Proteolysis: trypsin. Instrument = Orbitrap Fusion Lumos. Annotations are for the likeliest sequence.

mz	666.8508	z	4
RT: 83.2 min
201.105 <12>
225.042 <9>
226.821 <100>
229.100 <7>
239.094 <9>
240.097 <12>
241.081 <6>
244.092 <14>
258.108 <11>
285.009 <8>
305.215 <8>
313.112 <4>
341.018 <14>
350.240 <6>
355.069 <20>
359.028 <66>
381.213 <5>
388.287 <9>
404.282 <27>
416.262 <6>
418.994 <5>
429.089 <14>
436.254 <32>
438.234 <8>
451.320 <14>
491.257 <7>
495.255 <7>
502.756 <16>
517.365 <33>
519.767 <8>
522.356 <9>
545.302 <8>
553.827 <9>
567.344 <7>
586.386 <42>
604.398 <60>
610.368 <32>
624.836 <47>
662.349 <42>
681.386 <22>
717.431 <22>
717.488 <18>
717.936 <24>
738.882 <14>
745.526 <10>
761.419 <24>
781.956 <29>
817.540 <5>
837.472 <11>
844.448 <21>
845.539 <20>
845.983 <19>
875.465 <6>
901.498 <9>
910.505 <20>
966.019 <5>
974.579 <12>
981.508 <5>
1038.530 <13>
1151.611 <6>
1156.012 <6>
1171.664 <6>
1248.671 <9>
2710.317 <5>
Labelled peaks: 844.45: y(8), 981.51: y(9) +H, 491.26: y(9)++, 1038.53: y(10) +G, 519.77: y(10)++, 1151.61: y(11) +L, 1248.67: y(12) +P, 624.84: y(12)++, 738.88: y(14)++ +PM, 436.25: b(1) +[TMTpro]-M, 662.35: b(3) +PE, 761.42: b(4) +V, 875.47: b(5) +N, 305.22: whole tag
Rank 1: [TMTpro]-MPEVNEAIPMPLGHGALEIGER - 90%
Calculated mass: 2663.3736 Da
Precursor error: +0.2 ppm
Explained intensity: 22%
Bond coverage: 10 of 21
Residues whose order the peaks leave open: P2-E3, E6-I8, P9-M10, G15-R22
Another precursor seems to contribute: [TMTpro]-VLSLQEQETLIK[TMTpro]EEIQR, charge 4, m/z 666.89; its peaks: 416.26: y(3), 517.37: b(2), 545.30: y(4), 604.40: b(3), 845.54: b(5), 974.58: b(6)